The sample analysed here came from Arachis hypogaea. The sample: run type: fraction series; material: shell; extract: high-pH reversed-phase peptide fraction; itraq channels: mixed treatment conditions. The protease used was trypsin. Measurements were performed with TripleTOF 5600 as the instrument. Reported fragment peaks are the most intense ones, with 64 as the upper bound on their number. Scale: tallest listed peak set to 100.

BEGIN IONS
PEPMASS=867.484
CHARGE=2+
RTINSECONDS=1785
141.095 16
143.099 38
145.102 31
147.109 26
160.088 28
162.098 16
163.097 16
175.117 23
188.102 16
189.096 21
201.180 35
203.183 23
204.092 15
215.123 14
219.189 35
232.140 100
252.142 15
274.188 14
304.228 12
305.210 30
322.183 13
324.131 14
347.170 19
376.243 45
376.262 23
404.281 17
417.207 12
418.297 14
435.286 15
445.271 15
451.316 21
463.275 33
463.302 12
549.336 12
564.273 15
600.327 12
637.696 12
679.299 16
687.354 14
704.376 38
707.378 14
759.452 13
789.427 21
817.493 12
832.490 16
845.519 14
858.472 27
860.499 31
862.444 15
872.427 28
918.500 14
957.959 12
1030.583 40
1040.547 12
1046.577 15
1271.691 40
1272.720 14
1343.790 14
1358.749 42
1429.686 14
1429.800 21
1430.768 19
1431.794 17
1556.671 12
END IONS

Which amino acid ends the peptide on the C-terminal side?
The residue is arginine (R).

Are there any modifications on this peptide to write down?
Yep: an iTRAQ 8-plex tag on the N-terminus and deamidation on N12.

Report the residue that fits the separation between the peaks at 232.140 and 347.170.
Observed difference: 115.030. Matching residue: asparagine (N) with deamidation. Residue mass: 115.027.

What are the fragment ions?
175.117 [y1], 232.140 [y2], 305.210 [whole tag], 347.170 [y3], 376.243 [b1], 435.286 [a2], 445.271 [b2-H2O], 463.275 [b2], 687.354 [y6-NH3], 704.376 [y6], 789.427 [b5], 858.472 [p-H2O++], 1030.583 [b8], 1046.577 [y10], 1271.691 [y12]

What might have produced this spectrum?
(+304.21)-ASPQTAGLPFLN(+0.98)GR
Probability correct: 0.99

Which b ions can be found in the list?
b1, b2, b5 and b8.

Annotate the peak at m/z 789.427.
Identity of m/z 789.427: b5 - the first 5 residues (ASPQT), charge 1+.